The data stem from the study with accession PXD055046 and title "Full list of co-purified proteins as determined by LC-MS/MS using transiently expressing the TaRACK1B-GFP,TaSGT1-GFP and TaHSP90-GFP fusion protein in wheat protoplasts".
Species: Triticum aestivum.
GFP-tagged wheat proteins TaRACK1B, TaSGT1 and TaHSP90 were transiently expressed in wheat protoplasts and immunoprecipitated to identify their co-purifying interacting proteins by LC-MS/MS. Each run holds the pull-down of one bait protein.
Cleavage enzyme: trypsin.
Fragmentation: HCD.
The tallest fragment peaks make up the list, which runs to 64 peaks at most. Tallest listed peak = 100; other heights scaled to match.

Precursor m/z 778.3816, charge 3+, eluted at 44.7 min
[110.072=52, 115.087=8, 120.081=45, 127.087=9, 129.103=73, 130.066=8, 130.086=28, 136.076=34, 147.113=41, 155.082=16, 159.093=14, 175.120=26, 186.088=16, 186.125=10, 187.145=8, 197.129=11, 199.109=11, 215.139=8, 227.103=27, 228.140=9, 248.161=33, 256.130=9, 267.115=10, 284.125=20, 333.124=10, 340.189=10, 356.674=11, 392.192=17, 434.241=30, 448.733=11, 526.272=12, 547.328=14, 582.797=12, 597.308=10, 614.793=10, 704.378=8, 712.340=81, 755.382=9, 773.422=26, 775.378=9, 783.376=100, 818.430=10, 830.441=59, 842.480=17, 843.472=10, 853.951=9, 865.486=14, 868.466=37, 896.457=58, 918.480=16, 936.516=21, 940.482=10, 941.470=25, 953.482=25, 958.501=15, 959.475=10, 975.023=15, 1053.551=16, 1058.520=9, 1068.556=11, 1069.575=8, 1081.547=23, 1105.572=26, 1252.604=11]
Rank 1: RAPSGGADAIGQM(+15.99)FQGPELWTK, probability 99%
Elemental formula: C102H157N29O32S | Monoisotopic mass: 2332.1270 Da | Backbone bonds with an ion: 15 of 21 | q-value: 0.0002
Peak assignments: y1 = 147.113, y2 = 248.161, y3 = 434.241, y4 = 547.328, y6 = 773.422, y7 = 830.441, y8 = 958.501, y9 = 1105.572, y10 = 1252.604, b6 = 526.272, b7 = 597.308, b8 = 712.340, b8²⁺ = 356.674, b9 = 783.376, b9²⁺ = 392.192, b10 = 896.457, b10²⁺ = 448.733, b11 = 953.482, b12 = 1081.547, b13²⁺ = 614.793, y1-H2O = 129.103, y1-NH3 = 130.086, y8-H2O = 940.482, y8-NH3 = 941.470, a9 = 755.382, a10 = 868.466, a12 = 1053.551, internal-GP-CO = 127.087, internal-GP = 155.082, internal-GQ = 186.088, internal-PE-CO = 199.109, internal-PE = 227.103, internal-APS = 256.130, internal-GPE = 284.125, internal-GQM(+15.99) = 333.124, internal-PEL = 340.189, imm(F) = 120.081, imm(W) = 159.093